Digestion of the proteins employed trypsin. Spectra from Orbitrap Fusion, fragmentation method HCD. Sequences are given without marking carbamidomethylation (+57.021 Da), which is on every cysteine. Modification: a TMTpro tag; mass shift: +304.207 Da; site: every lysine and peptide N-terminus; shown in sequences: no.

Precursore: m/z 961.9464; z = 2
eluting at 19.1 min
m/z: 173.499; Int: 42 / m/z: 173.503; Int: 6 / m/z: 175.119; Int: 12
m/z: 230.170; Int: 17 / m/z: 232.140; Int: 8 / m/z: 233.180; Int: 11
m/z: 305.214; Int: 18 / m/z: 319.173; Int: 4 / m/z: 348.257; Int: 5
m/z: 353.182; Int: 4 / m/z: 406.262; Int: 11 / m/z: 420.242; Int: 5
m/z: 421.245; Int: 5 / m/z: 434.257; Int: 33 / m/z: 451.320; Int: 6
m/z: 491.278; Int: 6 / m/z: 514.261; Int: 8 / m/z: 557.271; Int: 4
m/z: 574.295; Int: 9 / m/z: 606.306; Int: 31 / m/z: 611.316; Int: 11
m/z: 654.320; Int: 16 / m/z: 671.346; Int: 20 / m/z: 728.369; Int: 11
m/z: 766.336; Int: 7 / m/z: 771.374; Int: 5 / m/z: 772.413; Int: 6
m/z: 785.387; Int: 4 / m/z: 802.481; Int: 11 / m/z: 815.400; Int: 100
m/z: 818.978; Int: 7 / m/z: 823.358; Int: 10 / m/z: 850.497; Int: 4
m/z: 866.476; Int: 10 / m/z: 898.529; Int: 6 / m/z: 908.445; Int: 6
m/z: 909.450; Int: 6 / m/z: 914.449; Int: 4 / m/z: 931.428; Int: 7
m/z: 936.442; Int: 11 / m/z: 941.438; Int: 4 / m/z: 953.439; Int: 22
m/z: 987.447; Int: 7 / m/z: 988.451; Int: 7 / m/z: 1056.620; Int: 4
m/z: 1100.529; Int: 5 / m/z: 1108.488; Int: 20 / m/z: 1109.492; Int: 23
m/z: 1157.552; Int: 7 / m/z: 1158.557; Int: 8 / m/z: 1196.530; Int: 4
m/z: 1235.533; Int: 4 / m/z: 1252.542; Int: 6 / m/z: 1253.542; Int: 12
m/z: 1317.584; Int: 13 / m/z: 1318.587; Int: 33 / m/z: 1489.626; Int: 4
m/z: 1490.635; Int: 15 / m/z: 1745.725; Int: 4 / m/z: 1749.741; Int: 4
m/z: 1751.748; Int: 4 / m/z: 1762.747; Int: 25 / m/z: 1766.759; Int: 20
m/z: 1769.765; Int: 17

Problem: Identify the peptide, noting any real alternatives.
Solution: {"EGDCGLGDSGPPGTSGR": "confident, 99%"}

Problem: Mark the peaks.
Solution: y9 = 815.40 | b1 = 434.26 | b3 = 606.31 | b8 iso1 = 1109.49 | precursor-NH3++ = 953.44 | b8 = 1108.49 | y7 = 671.35 | intact tag = 305.21 | y7-NH3 = 654.32 | y14 = 1317.58 | y1 = 175.12 | a1 = 406.26 | b6 = 936.44 | y8 = 728.37 | b5 = 823.36 | y6 = 574.30 | y13 iso1 = 1158.56 | y2 = 232.14 | y11 iso1 = 988.45 | b4 = 766.34 | y11 = 987.45 | y13 = 1157.55 | b10 = 1252.54 | b2 = 491.28 | a6 iso1 = 909.45 | a6 = 908.45 | y12 = 1100.53 | internal PPGT = 353.18 | y3 = 319.17 | y16 = 1489.63 | y6-NH3 = 557.27

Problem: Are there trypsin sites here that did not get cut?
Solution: No.

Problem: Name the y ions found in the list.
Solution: y1, y2, y3, y6, y7, y8, y9, y11, y12, y13, y14 and y16.

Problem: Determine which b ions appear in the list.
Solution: b1, b2, b3, b4, b5, b6, b8 and b10.

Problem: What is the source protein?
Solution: Carboxypeptidase D (Cpd, Q9JHW1), residues 192 to 208.